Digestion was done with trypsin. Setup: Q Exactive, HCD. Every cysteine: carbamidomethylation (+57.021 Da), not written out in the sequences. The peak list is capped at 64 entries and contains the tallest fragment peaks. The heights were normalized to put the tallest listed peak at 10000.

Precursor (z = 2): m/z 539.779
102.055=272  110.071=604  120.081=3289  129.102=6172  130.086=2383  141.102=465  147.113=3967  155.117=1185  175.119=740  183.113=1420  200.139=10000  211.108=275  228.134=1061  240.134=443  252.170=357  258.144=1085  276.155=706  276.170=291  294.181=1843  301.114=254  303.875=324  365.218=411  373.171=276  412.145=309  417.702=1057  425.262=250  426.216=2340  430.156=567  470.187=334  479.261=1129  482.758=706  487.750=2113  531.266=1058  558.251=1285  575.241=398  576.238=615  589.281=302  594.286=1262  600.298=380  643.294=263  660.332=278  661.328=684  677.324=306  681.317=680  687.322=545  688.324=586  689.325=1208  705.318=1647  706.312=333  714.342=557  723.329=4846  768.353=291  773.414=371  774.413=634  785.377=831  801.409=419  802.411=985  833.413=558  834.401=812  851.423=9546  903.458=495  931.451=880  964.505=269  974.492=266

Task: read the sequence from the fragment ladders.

From precursor m/z 539.779 and charge 2+, the neutral mass comes to 1077.543 Da.

The y ladder begins at 19.018 (water plus a proton) and is read from the C-terminus:
y1 147.113: +128.095 = K
y2 294.181: +147.068 = F
y3 365.218: +71.037 = A
y4 479.261: +114.043 = N
y5 594.286: +115.025 = perhaps D
y6 723.329: +129.043 = E
y7 851.423: +128.094 = K
y8 964.505: +113.082 = L/I
Whole peptide (MH+) minus the last y ion: 114.05 = N

b ladder from the N-terminus, baseline proton = 1.007:
b2 228.134: +227.127 = a gap (could be A + R, or L/I + N, or Q + V, in either order)
b? 600.298: +372.164 = perhaps W + W
b? 714.342: +114.044 = N
b? 785.377: +71.035 = A
Delta (MH+ - H2O - last b): 275.16 = a gap (could be F + K, in either order)

These singly charged ions give only part of the sequence: NLKE(115.025 Da)NAFK. L stands for leucine or isoleucine, which have the same mass.

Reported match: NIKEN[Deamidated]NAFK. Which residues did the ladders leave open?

- N[Deamidated]: calculated 115.027, observed 115.025
Peptide mass: 1077.545 Da (calculated).

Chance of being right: 98%
What each peak is: imm. E 102.055, imm. F 120.081, y1-H2O 129.102, y1-NH3 130.086, y1 147.113, a2 200.139, b2-NH3 211.108, b2 228.134, y4++ 240.134, int(KE) 258.144, y2-H2O 276.170, y2 294.181, int(N[Deamidated]NA) 301.114, y3 365.218, int(KEN[Deamidated]) 373.171, y7-NH3++ 417.702, y7++ 426.216, int(EN[Deamidated]NA) 430.156, y4 479.261, y8++ 482.758, p-NH3++ 531.266, y5 594.286, b5 600.298, y6-H2O 705.318, b6 714.342, y6 723.329, b7-NH3 768.353, b7 785.377, y7-H2O 833.413, y7-NH3 834.401, y7 851.423, y8 964.505